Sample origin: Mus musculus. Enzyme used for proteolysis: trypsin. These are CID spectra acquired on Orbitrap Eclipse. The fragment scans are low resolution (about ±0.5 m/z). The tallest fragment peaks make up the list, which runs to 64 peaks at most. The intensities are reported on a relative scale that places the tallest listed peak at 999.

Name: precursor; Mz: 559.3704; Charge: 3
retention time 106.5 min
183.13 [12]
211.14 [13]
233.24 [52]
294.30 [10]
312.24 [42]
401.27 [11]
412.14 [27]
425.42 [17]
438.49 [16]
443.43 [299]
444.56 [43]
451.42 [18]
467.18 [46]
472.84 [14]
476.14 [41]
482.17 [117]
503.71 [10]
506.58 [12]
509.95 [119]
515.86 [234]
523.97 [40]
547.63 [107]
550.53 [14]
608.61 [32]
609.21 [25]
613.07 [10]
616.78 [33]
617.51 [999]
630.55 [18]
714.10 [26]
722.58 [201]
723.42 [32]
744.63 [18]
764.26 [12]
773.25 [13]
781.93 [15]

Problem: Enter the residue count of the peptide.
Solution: 10 residues in total.

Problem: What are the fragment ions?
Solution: {"y2": 233.24, "y4": 443.43, "y6++": 467.18, "y7++": 523.97, "b6++": 617.51, "b8++": 722.58, "b6-H2O++": 608.61, "y4 isotope": 444.56}

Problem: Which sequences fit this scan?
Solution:
1) (tmtpro)-LVINGK(tmtpro)PITI: near certain

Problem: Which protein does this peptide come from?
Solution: Glyceraldehyde-3-phosphate dehydrogenase (Gapdh, P16858), residues 65 to 74; the same sequence is also encoded elsewhere (other genes: 2).

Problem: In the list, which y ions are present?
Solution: y2, y4, y6 and y7.

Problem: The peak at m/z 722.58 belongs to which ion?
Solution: That peak, m/z 722.58, is b8++: the first 8 residues (LVINGKPI), charge 2+.